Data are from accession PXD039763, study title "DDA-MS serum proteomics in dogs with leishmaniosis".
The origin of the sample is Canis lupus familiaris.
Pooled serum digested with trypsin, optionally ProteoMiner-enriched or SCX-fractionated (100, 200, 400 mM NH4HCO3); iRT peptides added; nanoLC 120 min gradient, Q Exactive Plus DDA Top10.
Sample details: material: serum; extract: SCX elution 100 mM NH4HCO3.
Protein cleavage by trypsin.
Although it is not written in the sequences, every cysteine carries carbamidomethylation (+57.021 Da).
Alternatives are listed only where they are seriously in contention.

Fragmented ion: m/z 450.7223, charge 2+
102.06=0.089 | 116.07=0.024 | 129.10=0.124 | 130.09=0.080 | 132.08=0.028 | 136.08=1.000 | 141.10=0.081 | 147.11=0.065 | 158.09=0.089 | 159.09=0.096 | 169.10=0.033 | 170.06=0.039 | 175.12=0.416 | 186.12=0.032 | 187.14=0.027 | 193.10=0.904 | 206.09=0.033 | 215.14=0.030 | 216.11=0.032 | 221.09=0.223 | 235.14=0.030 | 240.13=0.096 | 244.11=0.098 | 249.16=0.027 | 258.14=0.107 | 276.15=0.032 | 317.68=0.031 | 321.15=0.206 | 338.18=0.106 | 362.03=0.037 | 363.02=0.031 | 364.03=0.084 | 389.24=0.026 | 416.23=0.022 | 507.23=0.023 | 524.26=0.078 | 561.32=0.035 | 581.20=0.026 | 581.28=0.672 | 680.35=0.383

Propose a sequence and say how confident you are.
YGVGWYR
ID confidence: 99%
Alternative assignments: none

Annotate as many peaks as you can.
y1 +R = 175.12, y2 +Y = 338.18, y3 +W = 524.26, y4 +G = 581.28, y5 +V = 680.35, b2 +YG = 221.09, y1-NH3 = 158.09, y2-NH3 = 321.15, y3-NH3 = 507.23, a2 = 193.10, int(GW-CO) = 216.11, int(GW) = 244.11, imm. Y = 136.08, imm. W = 159.09

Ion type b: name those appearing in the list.
b2.